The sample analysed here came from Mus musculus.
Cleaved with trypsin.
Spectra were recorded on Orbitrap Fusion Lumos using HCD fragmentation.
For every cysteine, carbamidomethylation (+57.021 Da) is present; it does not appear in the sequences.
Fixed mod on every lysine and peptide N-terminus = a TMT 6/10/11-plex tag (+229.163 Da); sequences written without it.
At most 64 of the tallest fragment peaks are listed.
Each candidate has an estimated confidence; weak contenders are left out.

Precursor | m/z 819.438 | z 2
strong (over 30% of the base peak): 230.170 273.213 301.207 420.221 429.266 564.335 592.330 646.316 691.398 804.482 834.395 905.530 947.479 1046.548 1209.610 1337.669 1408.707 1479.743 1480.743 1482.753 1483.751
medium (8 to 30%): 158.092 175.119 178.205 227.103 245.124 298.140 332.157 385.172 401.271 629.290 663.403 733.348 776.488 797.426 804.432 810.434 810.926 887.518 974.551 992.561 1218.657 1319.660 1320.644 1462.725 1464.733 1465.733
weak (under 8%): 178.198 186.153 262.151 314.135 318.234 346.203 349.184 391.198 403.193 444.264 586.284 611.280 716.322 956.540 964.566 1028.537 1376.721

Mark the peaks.
y1 175.119; y2 262.151; y3 349.184; y4 420.221; y6 646.316; y7 733.348; y8 834.395; y9 947.479; y10 1046.548; y11 1209.610; y12 1337.669; b1 301.207; b2 429.266; b3 592.330; b4 691.398; b5 804.482; b6 905.530; b7 992.561; b9 1218.657; b11 1376.721; y1-NH3 158.092; y2-NH3 245.124; y3-NH3 332.157; y4-NH3 403.193; y6-NH3 629.290; y7-NH3 716.322; y10-H2O 1028.537; y12-H2O 1319.660; y12-NH3 1320.644; b6-H2O 887.518; b7-H2O 974.551; a1 273.213; a2 401.271; a3 564.335; a4 663.403; a5 776.488; a7 964.566; precursor-H2O++ 810.434; precursor-NH3++ 810.926; internal-PE 227.103; internal-PEA 298.140; internal-SPE 314.135; internal-SPEA 385.172; internal-QYV 391.198; intact tag 230.170

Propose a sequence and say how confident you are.
AQYVLTSPEASSR [0.99]

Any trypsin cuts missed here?
No missed cleavages.

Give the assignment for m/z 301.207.
m/z 301.207 is assigned as b1, that is, the first residue (A), charge 1+.

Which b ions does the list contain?
b1, b2, b3, b4, b5, b6, b7, b9 and b11.

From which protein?
Phosphatidylinositol-glycan-specific phospholipase D (Gpld1, O70362), residues 784 to 796.